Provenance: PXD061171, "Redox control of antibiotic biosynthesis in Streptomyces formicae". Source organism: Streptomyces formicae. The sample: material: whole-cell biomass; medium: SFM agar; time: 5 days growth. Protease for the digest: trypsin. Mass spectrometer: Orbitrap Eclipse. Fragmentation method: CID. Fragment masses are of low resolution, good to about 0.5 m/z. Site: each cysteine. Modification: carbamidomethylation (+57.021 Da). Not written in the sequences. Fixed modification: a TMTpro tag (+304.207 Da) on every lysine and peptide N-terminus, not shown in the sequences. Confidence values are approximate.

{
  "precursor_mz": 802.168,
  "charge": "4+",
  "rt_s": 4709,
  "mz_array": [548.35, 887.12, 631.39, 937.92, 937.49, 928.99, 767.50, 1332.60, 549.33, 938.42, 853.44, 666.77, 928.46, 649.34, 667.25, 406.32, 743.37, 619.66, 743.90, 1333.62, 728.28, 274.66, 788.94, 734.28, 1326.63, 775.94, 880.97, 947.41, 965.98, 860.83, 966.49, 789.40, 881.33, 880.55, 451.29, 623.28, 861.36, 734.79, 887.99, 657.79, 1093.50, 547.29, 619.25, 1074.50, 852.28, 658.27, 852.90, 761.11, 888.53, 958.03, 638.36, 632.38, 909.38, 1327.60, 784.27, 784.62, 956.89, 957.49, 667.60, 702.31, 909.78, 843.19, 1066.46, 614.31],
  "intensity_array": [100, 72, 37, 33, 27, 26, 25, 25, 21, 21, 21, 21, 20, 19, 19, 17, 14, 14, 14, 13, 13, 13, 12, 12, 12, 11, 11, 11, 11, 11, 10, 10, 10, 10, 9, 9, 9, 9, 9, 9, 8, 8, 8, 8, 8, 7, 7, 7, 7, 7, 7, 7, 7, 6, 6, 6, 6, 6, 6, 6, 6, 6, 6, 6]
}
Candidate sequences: {"TPQPCWNGSPYQPIPITDEATPK": 0.99}
Monoisotopic mass: 3204.6411 Da; From protein: Cell division protein FtsI [Peptidoglycan synthetase] (KY5_2722c, A0A291Q7H5); Protein positions: 127-149; Species: Streptomyces formicae; Precursor neutral mass: 3204.643 Da; Residues whose order the peaks leave open: P2-Q3, N7-G8, P10-Q12, P15-A20
Annotation: {"548.35": "y2", "631.39": "b3", "937.92": "y14^2+", "1332.60": "b9", "549.33": "y2 isotope", "666.77": "b9^2+", "928.46": "y14-18^2+", "649.34": "y3", "406.32": "b1", "743.37": "y11^2+", "1333.62": "b9 isotope", "728.28": "b4", "274.66": "y2^2+", "947.41": "y6-17", "965.98": "b14^2+", "860.83": "b12^2+", "451.29": "y1", "623.28": "b8^2+", "1074.50": "b6", "888.53": "b5", "638.36": "y9^2+", "909.38": "b13^2+", "956.89": "b14-18^2+", "1066.46": "y17^2+", "614.31": "b3-17"}